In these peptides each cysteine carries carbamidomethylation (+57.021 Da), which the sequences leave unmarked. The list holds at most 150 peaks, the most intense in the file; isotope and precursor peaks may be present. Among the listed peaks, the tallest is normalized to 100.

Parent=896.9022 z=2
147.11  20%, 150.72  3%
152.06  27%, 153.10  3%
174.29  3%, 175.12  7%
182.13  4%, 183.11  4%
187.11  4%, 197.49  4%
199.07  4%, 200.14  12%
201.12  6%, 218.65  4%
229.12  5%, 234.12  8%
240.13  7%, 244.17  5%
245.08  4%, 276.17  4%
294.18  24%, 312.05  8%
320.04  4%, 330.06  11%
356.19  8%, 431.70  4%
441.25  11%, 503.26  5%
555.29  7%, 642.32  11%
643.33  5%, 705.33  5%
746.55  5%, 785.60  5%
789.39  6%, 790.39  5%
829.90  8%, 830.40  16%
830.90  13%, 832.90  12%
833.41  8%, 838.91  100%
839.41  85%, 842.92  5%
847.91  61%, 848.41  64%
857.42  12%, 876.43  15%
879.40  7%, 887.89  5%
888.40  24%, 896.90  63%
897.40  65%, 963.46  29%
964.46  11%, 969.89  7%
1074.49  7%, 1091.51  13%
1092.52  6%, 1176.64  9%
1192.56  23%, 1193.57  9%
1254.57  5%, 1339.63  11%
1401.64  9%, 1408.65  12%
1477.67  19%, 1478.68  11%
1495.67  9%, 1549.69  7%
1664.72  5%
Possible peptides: {"KASS(+79.97)FTQSSFSNFFK": "75%", "KAS(+79.97)SFTQSSFSNFFK": "25%"}
The doubt is over which residue is modified.
Neutral mass: 1791.790 Da
Peak labels for the first candidate:
* 147.11 = y1
* 182.13 = b2-H2O
* 183.11 = b2-NH3
* 200.14 = b2
* 276.17 = y2-H2O
* 294.18 = y2
* 356.19 = b4-H3PO4
* 441.25 = y3
* 503.26 = b5-H3PO4
* 555.29 = y4
* 642.32 = y5
* 643.33 = y5+i
* 789.39 = y6
* 790.39 = y6+i
* 847.91 = p-H3PO4²⁺
* 848.41 = p-H3PO4²⁺+i
* 876.43 = y7
* 887.89 = p-H2O²⁺
* 896.90 = p²⁺
* 897.40 = p²⁺+i
* 963.46 = y8
* 964.46 = y8+i
* 1074.49 = y9-NH3
* 1091.51 = y9
* 1092.52 = y9+i
* 1192.56 = y10
* 1193.57 = y10+i
* 1254.57 = b12-H3PO4
* 1339.63 = y11
* 1401.64 = b13-H3PO4
* 1408.65 = y12-H3PO4
* 1495.67 = y13-H3PO4

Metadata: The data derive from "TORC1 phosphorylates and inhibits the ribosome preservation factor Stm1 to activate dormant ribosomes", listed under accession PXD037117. Organisms in this study: Saccharomyces cerevisiae and Homo sapiens. What were the spectra measured on? Orbitrap Fusion Lumos.